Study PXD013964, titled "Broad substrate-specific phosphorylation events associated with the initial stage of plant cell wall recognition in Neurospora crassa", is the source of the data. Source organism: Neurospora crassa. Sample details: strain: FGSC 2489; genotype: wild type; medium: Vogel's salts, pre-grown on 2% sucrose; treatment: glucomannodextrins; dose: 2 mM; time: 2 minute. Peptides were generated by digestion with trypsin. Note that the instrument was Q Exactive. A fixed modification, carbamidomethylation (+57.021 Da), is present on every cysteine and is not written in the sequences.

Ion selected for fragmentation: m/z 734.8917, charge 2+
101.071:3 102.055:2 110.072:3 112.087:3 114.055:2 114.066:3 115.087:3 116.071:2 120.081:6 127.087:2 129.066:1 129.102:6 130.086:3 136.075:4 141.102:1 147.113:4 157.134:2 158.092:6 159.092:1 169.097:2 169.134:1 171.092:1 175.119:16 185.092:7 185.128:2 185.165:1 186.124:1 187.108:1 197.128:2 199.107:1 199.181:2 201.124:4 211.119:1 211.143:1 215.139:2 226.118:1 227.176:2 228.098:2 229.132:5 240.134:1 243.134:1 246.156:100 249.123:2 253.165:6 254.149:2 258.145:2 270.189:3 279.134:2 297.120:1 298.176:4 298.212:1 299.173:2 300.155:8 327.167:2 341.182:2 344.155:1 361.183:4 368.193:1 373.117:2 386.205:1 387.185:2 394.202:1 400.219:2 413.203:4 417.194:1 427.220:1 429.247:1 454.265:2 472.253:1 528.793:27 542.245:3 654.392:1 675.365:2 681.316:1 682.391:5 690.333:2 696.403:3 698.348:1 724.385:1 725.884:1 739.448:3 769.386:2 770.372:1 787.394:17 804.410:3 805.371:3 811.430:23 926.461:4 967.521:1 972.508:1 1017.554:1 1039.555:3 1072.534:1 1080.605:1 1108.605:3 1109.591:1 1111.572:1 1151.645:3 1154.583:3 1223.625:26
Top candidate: [+42.0106]-AALDIRPSLEDAR (0.99)
Formula: C62H105N19O22 | Mass error: +0.5 ppm | Share of listed intensity explained: 64% | Backbone bonds with an ion: 9 of 12 | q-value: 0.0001 | Source protein: Anthranilate synthase component I (trp-2, F5HB18) | Residues: 2-14 | Organism: Neurospora crassa | Stretches of unproven order: P7-E10
Peak identities:
m/z 246.156: y2
m/z 528.793: y9++
m/z 1223.625: b11
m/z 787.394: y7
m/z 175.119: y1
m/z 300.155: int(ALD)
m/z 185.092: b2
m/z 158.092: y1-NH3
m/z 682.391: b6
m/z 229.132: y2-NH3
m/z 413.203: b4
m/z 298.176: b3
m/z 201.124: int(SL)
m/z 926.461: y8-NH3
m/z 361.183: y3
m/z 1108.605: b10
m/z 1154.583: y10-NH3
m/z 112.087: Imm-R-NH3
m/z 1039.555: y9-NH3
m/z 542.245: int(PSLED)
m/z 114.055: b1
m/z 157.134: int(AL-CO)
m/z 185.128: int(AL)
m/z 215.139: int(LE-CO)
m/z 769.386: y7-H2O
m/z 102.055: Imm-E
m/z 394.202: y7++
m/z 770.372: y7-NH3
m/z 243.134: int(LE)
m/z 472.253: y8++
m/z 725.884: prec-H2O++
m/z 1080.605: a10
m/z 344.155: y3-NH3
m/z 427.220: int(PSLE)
m/z 654.392: a6